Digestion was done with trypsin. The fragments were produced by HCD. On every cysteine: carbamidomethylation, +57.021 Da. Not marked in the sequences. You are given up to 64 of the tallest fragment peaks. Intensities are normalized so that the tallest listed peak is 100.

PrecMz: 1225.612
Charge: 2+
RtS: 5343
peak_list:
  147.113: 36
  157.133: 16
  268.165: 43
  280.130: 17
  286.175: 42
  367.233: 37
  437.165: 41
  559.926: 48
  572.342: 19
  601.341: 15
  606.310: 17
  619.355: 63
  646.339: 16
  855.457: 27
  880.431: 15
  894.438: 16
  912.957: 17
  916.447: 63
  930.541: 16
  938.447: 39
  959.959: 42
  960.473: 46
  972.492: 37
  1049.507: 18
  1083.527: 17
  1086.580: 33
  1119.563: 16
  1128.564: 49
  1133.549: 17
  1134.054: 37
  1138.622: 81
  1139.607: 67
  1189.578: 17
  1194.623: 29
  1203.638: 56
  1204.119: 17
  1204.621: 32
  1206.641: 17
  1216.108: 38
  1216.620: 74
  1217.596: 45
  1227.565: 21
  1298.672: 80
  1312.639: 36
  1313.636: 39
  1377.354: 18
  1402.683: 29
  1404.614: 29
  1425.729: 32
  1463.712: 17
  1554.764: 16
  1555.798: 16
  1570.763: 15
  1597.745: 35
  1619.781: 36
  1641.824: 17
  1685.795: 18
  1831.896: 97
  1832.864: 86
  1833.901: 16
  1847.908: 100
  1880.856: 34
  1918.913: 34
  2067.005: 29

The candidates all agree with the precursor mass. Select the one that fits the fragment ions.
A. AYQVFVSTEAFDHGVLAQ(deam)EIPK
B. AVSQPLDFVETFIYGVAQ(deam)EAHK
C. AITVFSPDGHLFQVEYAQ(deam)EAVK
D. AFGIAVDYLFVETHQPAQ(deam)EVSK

Option: C; peptide: AITVFSPDGHLFQVEYAQ(deam)EAVK.

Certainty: near certain, 99%
Assignments:
1831.896	y16
1216.620	prec-H2O++
916.447	y16++
268.165	b3-H2O
959.959	y17++
286.175	b3
938.447	y8
1313.636	y11 13C
1134.054	y20++ 13C
367.233	b4-H2O
1312.639	y11
147.113	y1
1918.913	y17
1425.729	y12
1133.549	y20++
1641.824	b15
646.339	y6
894.438	b16-NH3++
157.133	a2
601.341	b6-H2O